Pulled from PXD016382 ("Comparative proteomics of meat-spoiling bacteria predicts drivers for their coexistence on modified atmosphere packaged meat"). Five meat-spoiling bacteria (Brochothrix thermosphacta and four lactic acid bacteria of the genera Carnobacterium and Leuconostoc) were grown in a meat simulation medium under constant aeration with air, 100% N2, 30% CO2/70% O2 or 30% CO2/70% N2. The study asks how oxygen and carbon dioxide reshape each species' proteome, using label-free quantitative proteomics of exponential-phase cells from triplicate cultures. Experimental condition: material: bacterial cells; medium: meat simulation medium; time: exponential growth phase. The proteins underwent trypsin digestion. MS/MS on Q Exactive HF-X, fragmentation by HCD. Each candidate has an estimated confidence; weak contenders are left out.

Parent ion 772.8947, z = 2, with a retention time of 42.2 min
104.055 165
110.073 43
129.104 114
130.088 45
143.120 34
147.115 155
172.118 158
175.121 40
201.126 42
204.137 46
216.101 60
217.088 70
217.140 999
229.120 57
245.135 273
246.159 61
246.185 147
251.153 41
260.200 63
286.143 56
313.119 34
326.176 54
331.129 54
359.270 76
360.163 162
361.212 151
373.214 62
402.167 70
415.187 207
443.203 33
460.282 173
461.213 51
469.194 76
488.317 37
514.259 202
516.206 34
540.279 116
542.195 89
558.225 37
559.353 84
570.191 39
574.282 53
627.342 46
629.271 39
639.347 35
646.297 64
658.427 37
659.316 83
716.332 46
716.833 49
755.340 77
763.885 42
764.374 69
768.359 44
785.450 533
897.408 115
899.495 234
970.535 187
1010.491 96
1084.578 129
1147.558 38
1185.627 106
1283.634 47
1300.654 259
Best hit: MIDTNANPEVVDVK
P(correct): 99%
Other possibilities: n/a
Modifications: none | Formula: C65H109N17O24S | Calculated mass: 1543.7552 Da | Bonds covered: 11 of 13 | Measured neutral mass: 1543.775 Da
Marked peaks: M immonium at 104.055; y1-H2O at 129.104; y1-NH3 at 130.088; y1 at 147.115; int ID-CO at 201.126; int TN at 216.101; a2 at 217.140; int ID at 229.120; b2 at 245.135; y2 at 246.185; int DTN-H2O at 313.119; int PEV at 326.176; int DTN at 331.129; b3 at 360.163; y3 at 361.212; int DTNA at 402.167; b4-H2O at 443.203; y4 at 460.282; b4 at 461.213; b5-NH3 at 558.225; y5 at 559.353; b6-NH3 at 629.271; int PEVVDV at 639.347; b6 at 646.297; precursor-H2O^2+ at 763.885; y7 at 785.450; y8 at 899.495; y9 at 970.535; y10 at 1084.578; y11 at 1185.627; y12-NH3 at 1283.634; y12 at 1300.654